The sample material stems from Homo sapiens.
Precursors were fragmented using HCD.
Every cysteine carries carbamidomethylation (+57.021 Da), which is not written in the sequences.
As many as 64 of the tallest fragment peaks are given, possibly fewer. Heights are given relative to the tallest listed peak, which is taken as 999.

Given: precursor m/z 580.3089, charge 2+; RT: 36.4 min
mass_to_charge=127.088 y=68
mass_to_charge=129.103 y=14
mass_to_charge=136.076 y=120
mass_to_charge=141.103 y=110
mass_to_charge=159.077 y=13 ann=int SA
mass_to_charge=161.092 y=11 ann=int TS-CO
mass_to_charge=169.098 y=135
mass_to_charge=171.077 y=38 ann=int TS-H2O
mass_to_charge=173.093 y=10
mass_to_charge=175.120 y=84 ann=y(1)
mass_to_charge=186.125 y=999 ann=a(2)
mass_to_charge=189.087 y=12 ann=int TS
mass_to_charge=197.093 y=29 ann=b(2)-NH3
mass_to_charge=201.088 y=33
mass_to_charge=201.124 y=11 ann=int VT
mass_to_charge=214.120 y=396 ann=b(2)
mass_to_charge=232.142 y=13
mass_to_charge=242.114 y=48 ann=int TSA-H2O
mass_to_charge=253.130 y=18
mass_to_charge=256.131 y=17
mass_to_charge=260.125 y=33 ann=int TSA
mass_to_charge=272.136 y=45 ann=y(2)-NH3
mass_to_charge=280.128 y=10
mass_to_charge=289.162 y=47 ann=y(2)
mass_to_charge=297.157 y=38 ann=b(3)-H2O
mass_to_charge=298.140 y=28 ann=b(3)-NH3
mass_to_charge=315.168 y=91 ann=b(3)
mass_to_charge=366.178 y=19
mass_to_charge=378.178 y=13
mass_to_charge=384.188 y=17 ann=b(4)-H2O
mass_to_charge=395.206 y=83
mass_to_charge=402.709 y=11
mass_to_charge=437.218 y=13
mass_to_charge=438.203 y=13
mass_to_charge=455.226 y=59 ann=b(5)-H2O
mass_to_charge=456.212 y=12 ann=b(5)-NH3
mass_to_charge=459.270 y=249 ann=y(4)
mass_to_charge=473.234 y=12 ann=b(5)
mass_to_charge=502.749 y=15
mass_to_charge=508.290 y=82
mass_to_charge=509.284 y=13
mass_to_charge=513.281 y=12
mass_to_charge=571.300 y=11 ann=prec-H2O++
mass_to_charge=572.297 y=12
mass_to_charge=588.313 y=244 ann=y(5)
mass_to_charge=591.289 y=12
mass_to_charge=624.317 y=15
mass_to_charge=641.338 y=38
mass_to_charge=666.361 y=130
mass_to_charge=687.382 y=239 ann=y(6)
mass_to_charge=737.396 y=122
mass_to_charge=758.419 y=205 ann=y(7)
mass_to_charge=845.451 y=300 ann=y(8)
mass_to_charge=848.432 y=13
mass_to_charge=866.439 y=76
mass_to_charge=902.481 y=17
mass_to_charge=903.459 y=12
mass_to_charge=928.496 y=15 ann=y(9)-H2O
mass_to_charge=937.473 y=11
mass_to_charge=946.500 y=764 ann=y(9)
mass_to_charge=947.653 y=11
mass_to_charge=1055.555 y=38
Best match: NVTSAVEGINR (confidence 99%)
Modifications: none | Chemical formula: C47H82N16O18 | Bond coverage: 8 of 10 | Protein's organism: Homo sapiens | Residues whose order the peaks leave open: N1-V2, G8-I9